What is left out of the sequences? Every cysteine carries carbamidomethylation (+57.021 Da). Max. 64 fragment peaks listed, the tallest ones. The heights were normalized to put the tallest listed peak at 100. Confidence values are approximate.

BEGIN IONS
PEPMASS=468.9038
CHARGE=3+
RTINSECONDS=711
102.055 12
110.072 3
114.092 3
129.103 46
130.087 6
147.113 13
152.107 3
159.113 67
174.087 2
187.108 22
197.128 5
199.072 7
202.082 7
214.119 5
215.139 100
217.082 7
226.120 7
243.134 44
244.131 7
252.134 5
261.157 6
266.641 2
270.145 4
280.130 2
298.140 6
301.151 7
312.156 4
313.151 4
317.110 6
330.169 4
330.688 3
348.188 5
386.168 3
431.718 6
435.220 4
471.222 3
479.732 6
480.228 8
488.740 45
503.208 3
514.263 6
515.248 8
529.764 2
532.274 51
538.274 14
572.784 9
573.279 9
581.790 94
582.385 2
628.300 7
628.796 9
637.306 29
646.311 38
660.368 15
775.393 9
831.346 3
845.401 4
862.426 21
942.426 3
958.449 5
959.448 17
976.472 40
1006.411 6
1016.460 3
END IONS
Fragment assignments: 147.11 = y1; 261.16 = y2; 348.19 = y3; 435.22 = y4; 532.27 = y5; 266.64 = y5++; 660.37 = y6; 330.69 = y6++; 775.39 = y7; 862.43 = y8; 431.72 = y8++; 976.47 = y9; 488.74 = y9++; 538.27 = y10++; 581.79 = y11++; 646.31 = y12++; 243.13 = b2; 330.17 = b3; 572.78 = b11++; 129.10 = y1-H2O; 130.09 = y1-NH3; 244.13 = y2-NH3; 514.26 = y5-H2O; 515.25 = y5-NH3; 845.40 = y8-NH3; 959.45 = y9-NH3; 479.73 = y9-H2O++; 480.23 = y9-NH3++; 529.76 = y10-NH3++; 573.28 = y11-NH3++; 637.31 = y12-H2O++; 312.16 = b3-H2O; 215.14 = a2; 159.11 = SV-CO internal; 174.09 = NS-CO internal; 187.11 = SV internal; 199.07 = ES-H2O internal; 202.08 = NS internal; 214.12 = VN internal; 217.08 = ES internal; 301.15 = SVN internal; 317.11 = NSD internal; 386.17 = PSSN internal; 102.06 = E immonium
Best candidate: LESVNSDKPSSNK
Reliability: very strong
Modified residues: none
Theoretical neutral mass: 1403.6892 Da
Error: +0.2 ppm
Source protein: Ubiquitin carboxyl-terminal hydrolase (NEZAVI_LOCUS3790, A0A9P0EAT1)
Location: 211-223
Protein's organism: Nezara viridula
Precursor neutral mass: 1403.690 Da
Order not fixed by the main ion series: none

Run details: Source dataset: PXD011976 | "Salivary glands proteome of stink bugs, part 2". Sample organism: Nezara viridula. Sample details: material: salivary glands; sex and stage: mature female; extract: soluble protein extract, trypsin digest. The protease used was trypsin. Acquired on Q Exactive Plus.